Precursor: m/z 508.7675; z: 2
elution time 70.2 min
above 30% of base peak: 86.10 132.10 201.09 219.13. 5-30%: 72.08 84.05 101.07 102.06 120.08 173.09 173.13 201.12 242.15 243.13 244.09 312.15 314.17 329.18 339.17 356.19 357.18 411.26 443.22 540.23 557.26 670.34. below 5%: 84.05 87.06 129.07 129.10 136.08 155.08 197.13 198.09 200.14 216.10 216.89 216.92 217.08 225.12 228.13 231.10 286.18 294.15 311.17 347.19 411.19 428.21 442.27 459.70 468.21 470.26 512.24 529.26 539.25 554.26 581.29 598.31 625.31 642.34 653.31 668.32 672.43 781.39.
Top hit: AEIENLQSL (prob. 99%)
Modified residues: none; Elemental formula: C43H73N11O17; Calculated monoisotopic mass: 1015.5186 Da; Error: +1.8 ppm; Matched intensity: 81%; Source protein: Leucine-rich repeat-containing protein 58 (LRRC58, Q96CX6); Location: 160-168; Protein's organism: Homo sapiens; Observed mass: 1015.520 Da; Order not shown by the fragments: A1-E2
Assignments:
- imm(L/I), 86.10
- y2, 219.13
- y1, 132.10
- b2, 201.09
- a2, 173.09
- internal-IEN, 357.18
- b5, 557.26
- imm(E-H2O), 84.05
- b6, 670.34
- y3-H2O, 329.18
- b3, 314.17
- imm(Q), 101.07
- y2-H2O, 201.12
- imm(E), 102.06
- internal-LQ, 242.15
- internal-EI, 243.13
- internal-EN, 244.09
- b5-NH3, 540.23
- internal-IEN-H2O, 339.17
- internal-NLQ, 356.19
- b4, 443.22
- internal-NL, 228.13
- internal-IENL, 470.26
- internal-NL-CO, 200.14
- y4-H2O, 442.27
- internal-QS-H2O, 198.09
- internal-QS, 216.10
- internal-EI-H2O, 225.12
- imm(N), 87.06
- b6-NH3, 653.31
- a3, 286.18
- y3, 347.19
- b5-H2O, 539.25

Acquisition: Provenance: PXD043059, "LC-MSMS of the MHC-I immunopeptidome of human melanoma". The sample comes from Homo sapiens. Note that the peptides were measured with no protease digestion. Instrument of acquisition: orbitrap.